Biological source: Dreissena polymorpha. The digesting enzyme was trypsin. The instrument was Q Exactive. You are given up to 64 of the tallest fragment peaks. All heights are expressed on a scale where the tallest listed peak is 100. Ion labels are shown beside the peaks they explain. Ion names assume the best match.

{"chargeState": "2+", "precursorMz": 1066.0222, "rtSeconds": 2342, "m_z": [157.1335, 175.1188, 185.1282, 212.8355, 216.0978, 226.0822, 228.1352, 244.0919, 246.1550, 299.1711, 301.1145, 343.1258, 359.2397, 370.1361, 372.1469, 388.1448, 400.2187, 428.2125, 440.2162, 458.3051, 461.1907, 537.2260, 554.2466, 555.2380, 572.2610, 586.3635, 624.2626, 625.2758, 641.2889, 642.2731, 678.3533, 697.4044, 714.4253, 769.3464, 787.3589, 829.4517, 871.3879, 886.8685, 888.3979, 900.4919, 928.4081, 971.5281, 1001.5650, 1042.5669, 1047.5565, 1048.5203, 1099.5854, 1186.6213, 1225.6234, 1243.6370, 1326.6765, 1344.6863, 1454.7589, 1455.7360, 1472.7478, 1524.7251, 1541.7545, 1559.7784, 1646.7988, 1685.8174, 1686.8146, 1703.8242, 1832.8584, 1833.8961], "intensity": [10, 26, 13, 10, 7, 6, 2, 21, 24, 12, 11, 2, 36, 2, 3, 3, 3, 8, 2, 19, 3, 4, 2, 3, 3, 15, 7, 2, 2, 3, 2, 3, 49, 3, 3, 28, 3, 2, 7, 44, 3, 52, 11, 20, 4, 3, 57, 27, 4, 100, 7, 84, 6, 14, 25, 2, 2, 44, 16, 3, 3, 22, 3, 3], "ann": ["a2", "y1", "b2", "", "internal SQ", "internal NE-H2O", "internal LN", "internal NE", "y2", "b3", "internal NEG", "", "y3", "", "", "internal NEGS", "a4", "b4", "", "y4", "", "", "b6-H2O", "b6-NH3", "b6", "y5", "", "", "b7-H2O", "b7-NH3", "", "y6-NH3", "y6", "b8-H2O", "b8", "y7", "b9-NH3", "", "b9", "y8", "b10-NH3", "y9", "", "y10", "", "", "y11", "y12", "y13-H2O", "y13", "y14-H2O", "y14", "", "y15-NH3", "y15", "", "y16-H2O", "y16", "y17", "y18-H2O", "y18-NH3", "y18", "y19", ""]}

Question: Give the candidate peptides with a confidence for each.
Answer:
  ALNEGSSQTGSGAAADQQVLAR - near certain

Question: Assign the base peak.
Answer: For m/z 1243.6370, the assignment is y13: the last 13 residues (GSGAAADQQVLAR), charge 1+.

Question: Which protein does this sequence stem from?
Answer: Translation elongation factor EF1B beta/delta subunit guanine nucleotide exchange domain-containing protein (DPMN_124029, A0A9D4GVE3), residues 64 to 85.

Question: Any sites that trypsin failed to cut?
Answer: None were missed.

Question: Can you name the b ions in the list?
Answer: b2, b3, b4, b6, b8 and b9.